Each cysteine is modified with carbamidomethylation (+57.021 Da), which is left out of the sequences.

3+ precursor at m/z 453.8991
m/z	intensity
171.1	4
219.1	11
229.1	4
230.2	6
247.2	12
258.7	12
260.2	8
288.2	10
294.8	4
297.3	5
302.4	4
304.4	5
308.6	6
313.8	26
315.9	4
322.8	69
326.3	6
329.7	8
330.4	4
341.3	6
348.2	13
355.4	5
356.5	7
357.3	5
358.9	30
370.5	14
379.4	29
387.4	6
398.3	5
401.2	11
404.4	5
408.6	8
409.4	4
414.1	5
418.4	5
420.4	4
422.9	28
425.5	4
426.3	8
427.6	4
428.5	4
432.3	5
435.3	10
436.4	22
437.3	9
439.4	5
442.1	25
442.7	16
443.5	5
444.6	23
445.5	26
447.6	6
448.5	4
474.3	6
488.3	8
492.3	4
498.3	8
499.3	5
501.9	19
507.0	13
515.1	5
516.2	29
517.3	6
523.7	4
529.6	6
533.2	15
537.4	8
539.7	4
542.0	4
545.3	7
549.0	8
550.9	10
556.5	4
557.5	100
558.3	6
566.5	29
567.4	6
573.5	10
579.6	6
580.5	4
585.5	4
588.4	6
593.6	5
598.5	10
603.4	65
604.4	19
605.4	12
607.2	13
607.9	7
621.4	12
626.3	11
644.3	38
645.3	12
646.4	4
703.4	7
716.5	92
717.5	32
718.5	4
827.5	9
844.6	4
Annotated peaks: y10(2+) (557.5); y6 (716.5); b6(2+) (322.8); y5 (603.4); b6 (644.3); y6 isotope (717.5); y6(2+) (358.9); b5 (516.2); b7(2+) (379.4); y7(2+) (422.9); b6-H2O(2+) (313.8); y5 isotope (604.4); y9(2+) (507.0); b3 (348.2); b11(2+) (607.2); b2 (247.2); b6 isotope (645.3); a2 (219.1); b6-H2O (626.3); b11-H2O(2+) (598.5); b10(2+) (550.9); y2 (260.2); b5 isotope (517.3); y7 (844.6)
First choice: DMTPAQIDEVLK, 0.99
Modified residues: none
Elemental formula: C58H98N14O21S
Calculated monoisotopic mass: 1358.6752 Da
Matched intensity: 53%
Cleavages seen: 7 of 11
Protein match: Sodium/potassium-transporting ATPase subunit alpha (CGI_10005591, K1R0L4)
Protein positions: 699-710
Residues the ladder does not order: D1-M2, P4-A5, D8-V10

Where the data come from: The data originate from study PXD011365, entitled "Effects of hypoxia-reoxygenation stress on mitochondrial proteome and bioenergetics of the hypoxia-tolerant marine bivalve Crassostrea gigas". Species: Magallana gigas. Recorded for this sample: material: gill mitochondria; extract: phosphoprotein-enriched mitochondrial proteins. The enzyme used for digestion was trypsin. Fragment m/z values are accurate only to about 0.5.